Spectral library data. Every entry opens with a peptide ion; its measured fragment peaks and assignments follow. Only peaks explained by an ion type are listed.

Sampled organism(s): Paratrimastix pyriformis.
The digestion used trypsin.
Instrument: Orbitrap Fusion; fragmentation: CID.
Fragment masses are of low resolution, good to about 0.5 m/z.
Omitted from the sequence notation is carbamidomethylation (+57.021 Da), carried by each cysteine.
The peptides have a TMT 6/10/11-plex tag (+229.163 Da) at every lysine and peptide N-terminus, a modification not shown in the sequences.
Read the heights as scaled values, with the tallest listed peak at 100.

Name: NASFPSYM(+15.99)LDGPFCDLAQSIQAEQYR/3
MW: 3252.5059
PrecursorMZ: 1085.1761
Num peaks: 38
344.32 11 b_1
415.18 11 b_2
466.17 35 y_3
467.25 9 y_3+i
502.23 16 b_3
595.14 20 y_4
649.32 75 b_4
650.33 13 b_4+i
666.27 46 y_5
776.36 16 y_6-H2O
777.26 8 y_6-H2O+i
794.36 100 y_6
795.35 24 y_6+i
907.36 20 y_7
913.75 11 y_15²⁺
994.52 58 y_8
995.51 20 y_8+i
996.69 27 b_7
1031.04 18 b_16²⁺
1056.13 15 y_18²⁺
1066.63 26 b_17²⁺
1122.55 27 y_9
1123.59 11 y_9+i
1130.75 14 b_18²⁺
1143.64 19 b_8
1144.55 12 b_8+i
1173.89 11 b_19²⁺
1193.73 33 y_10
1194.75 16 y_10+i
1256.74 22 b_9
1257.76 15 b_9+i
1303.42 9 y_22²⁺
1330.09 21 b_22²⁺
1371.82 44 b_10
1372.78 18 b_10+i
1395.12 22 b_23²⁺
1428.84 19 b_11
1429.86 14 b_11+i
How sure: 0.99

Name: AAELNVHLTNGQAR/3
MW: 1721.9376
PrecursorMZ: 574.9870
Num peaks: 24
431.34 8 y_4
439.85 13 y_8-H2O²⁺
448.79 41 y_8²⁺
473.35 16 a_3
482.80 97 b_7²⁺
498.33 8 y_9²⁺
501.32 20 b_3
502.31 3 b_3+i
539.35 40 b_8²⁺
545.27 19 y_5
546.45 5 y_5+i
569.03 57 parent-H2O³⁺
589.84 9 b_9²⁺
611.88 17 y_11²⁺
614.33 9 b_4
646.44 100 y_6
728.41 47 b_5
729.49 7 b_5+i
739.40 7 b_12²⁺
759.48 87 y_7
775.05 8 b_13²⁺
827.47 79 b_6
896.50 27 y_8
897.64 3 y_8+i
How sure: 0.99